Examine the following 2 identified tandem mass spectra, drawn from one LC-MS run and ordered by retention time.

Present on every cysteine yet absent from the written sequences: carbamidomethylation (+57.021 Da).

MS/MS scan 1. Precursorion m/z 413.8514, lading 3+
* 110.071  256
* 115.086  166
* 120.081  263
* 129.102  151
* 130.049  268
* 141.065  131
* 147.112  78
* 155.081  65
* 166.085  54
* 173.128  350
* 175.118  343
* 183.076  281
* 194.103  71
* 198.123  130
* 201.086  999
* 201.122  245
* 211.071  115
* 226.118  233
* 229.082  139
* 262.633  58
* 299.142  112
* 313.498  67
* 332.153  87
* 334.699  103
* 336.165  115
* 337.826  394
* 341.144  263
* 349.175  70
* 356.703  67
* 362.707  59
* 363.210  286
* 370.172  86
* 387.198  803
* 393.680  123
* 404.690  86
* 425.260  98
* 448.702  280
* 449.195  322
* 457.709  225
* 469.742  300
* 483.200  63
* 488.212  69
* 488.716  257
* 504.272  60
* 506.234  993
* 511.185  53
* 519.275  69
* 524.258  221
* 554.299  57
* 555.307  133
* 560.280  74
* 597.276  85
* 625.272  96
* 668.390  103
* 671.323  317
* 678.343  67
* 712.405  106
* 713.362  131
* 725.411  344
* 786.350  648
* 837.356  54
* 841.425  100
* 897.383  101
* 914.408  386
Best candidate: [Acetyl]-DAPQDFHPDR 99%
Calculated monoisotopic mass: 1238.5316 Da
Matched intensity: 64%
What each peak is:
ion	m/z
y1+	175.118
y3+	387.198
y3++	194.103
y4+	524.258
y4++	262.633
y5+	671.323
y5++	336.165
y6+	786.350
y6++	393.680
y7+	914.408
y7++	457.709
y8++	506.234
y8+++	337.826
b2+	229.082
y3-NH3+	370.172
y7-NH3+	897.383
y7-H2O++	448.702
y7-NH3++	449.195
b2-H2O+	211.071
a1+	130.049
a2+	201.086
internal PQ-CO	198.123
internal PQ	226.118
internal PQD	341.144
internal PQDF	488.212
internal PQDFH	625.272
immonium H	110.071
immonium F	120.081

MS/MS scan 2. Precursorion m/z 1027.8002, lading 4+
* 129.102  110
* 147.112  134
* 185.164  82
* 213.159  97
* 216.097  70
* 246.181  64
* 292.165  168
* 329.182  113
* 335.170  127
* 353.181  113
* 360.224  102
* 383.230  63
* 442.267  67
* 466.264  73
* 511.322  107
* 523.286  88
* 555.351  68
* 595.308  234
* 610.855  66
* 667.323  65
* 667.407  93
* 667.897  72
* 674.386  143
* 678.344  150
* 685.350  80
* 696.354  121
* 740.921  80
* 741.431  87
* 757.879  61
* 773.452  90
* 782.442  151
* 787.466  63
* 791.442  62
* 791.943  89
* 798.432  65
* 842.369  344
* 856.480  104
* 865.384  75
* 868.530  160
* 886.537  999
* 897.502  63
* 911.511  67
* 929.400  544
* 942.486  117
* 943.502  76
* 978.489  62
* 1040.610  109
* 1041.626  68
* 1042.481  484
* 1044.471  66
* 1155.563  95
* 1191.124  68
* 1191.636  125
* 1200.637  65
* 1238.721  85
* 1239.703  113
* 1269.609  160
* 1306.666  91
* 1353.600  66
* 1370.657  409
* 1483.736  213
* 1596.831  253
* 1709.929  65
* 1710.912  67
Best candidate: IVYKPVSVPGPTLETFVGADINTILITNLLSGM[Oxidation]DYNVK 99%
Calculated monoisotopic mass: 4107.1854 Da
Matched intensity: 72%
What each peak is:
ion	m/z
y1+	147.112
y2+	246.181
y3+	360.224
y4+	523.286
y7+	842.369
y8+	929.400
y9+	1042.481
y10+	1155.563
y11+	1269.609
y12+	1370.657
y13+	1483.736
y14+	1596.831
b2+	213.159
b7+	787.466
b8+	886.537
b10+	1040.610
b12+	1238.721
b14++	740.921
b15++	791.442
y1-H2O+	129.102
y9-CH4SO+	978.489
y12-CH4SO+	1306.666
b8-H2O+	868.530
b12-H2O++	610.855
b15-H2O++	782.442
b23-NH3++	1191.636
a2+	185.164
internal NT	216.097
internal YK	292.165
internal INT	329.182
internal PGPT	353.181
internal PVSV	383.230
internal INTI	442.267
internal PGPTL	466.264
internal PGPTLE	595.308
b15++ iso1	791.943

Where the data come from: Species of origin: Homo sapiens. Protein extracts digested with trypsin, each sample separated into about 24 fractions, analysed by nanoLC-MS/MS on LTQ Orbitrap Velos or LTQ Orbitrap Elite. Protein cleavage by trypsin. Which fragmentation method? HCD.